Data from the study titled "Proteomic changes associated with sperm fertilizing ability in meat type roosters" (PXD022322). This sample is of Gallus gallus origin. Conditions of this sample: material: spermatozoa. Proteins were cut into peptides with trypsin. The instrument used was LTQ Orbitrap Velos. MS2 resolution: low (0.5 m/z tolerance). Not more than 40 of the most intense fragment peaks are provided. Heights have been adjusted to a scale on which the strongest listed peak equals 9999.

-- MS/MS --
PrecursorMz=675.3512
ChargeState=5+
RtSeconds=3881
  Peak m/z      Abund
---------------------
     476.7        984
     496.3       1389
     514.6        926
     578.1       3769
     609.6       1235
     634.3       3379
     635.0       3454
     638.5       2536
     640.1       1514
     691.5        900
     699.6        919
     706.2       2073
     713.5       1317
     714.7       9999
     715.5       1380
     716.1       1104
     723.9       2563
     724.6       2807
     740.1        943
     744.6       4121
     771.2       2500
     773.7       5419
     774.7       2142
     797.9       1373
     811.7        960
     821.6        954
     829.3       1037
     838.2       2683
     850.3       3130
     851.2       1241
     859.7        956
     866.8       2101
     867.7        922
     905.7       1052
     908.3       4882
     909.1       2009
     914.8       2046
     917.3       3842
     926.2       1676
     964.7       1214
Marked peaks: {"496.3": "y4", "578.1": "y10^2+ or b16^3+", "634.3": "y11^2+", "640.1": "b11^2+", "714.7": "y12^2+", "723.9": "b13^2+", "771.2": "y13^2+", "773.7": "b14^2+", "821.6": "y14^2+", "838.2": "b15^2+", "850.3": "y15^2+", "905.7": "b8 or y16-H2O^2+", "914.8": "y16^2+", "917.3": "b17^2+"}
Hits:
1) ADNVVLHRPFEPAVEGTLC(cam)LTGHHLIFSSR, probability 0.90
Modifications: carbamidomethylation on C19; Formula: C150H234N44O43S; Theoretical neutral mass: 3371.7197 Da; Backbone bonds with an ion: 9 of 29; Order not shown by the fragments: A1-E11, P12-A13, L20-I26, F27-R30